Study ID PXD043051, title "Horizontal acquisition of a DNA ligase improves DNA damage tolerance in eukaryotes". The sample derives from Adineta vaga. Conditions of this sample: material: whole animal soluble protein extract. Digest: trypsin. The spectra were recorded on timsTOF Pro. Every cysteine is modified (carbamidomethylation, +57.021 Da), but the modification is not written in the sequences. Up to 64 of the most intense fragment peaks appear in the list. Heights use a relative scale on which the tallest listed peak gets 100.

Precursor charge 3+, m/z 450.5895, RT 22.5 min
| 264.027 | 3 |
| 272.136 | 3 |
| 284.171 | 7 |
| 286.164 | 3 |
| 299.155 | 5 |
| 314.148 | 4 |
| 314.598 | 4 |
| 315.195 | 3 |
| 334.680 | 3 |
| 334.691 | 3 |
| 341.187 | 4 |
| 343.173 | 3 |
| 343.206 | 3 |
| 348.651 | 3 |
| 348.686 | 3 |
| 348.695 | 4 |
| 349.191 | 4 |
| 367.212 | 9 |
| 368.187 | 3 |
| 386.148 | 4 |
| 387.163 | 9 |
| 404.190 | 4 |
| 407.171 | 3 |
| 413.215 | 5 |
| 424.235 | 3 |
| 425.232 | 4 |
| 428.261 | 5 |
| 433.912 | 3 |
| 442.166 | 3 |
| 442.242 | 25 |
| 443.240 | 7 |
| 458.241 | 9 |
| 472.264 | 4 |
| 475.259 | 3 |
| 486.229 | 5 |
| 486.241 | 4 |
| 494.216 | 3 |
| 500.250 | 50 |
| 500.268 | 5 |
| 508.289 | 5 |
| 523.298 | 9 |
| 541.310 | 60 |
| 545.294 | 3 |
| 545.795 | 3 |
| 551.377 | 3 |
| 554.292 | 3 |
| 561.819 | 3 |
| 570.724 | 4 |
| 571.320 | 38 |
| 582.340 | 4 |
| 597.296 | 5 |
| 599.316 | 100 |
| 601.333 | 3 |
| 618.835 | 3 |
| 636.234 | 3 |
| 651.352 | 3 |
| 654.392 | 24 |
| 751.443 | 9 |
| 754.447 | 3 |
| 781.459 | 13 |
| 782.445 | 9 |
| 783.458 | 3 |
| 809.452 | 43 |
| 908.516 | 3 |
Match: IDRDVPLVTGHK (99%)
Theoretical neutral mass: 1348.7463 Da
Error: +0.3 ppm
Bond coverage: 8 of 11
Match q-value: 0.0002
Measured neutral mass: 1348.747 Da
Residues the ladder does not order: D2-D4, H11-K12
Assigned peaks:
internal-DR: 272.136
y2: 284.171
y3: 341.187
b6++: 348.686
b3-H2O: 367.212
b3-NH3: 368.187
internal-DRD: 387.163
y4-H2O: 424.235
y4: 442.242
internal-DRDV: 486.229
b4: 500.250
y5-H2O: 523.298
y5: 541.310
a5: 571.320
b5: 599.316
y11++: 618.835
y6: 654.392
y7: 751.443
a7: 781.459
b7: 809.452
b8: 908.516